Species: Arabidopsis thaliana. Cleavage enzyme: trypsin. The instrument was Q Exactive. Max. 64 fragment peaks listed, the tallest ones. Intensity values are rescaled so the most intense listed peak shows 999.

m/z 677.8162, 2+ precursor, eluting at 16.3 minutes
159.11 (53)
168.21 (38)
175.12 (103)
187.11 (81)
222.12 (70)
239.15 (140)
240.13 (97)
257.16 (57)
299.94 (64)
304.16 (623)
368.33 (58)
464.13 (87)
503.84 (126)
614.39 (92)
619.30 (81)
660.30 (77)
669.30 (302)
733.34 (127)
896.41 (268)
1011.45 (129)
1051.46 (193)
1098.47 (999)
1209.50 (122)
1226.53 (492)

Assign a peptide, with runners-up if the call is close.
KQSDYNSLDER
Match probability: 0.99

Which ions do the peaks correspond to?
y1 at 175.12 | b2-H2O at 239.15 | b2-NH3 at 240.13 | b2 at 257.16 | y2 at 304.16 | y5 at 619.30 | precursor-NH3 2+ at 669.30 | y6 at 733.34 | y7 at 896.41 | y8 at 1011.45 | b9 at 1051.46 | y9 at 1098.47 | y10-NH3 at 1209.50 | y10 at 1226.53

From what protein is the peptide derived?
DNA polymerase delta small subunit (POLD2, O48520), residues 12 to 22 (not unique: other genes encoding it, 4).

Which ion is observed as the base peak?
Peak m/z 1098.47 -> y9: the last 9 residues (SDYNSLDER), charge 1+.

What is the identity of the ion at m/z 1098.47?
Ion: y9. m/z: 1098.47. Corresponds to the last 9 residues (SDYNSLDER), charge 1+.

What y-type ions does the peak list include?
y1, y2, y5, y6, y7, y8, y9 and y10.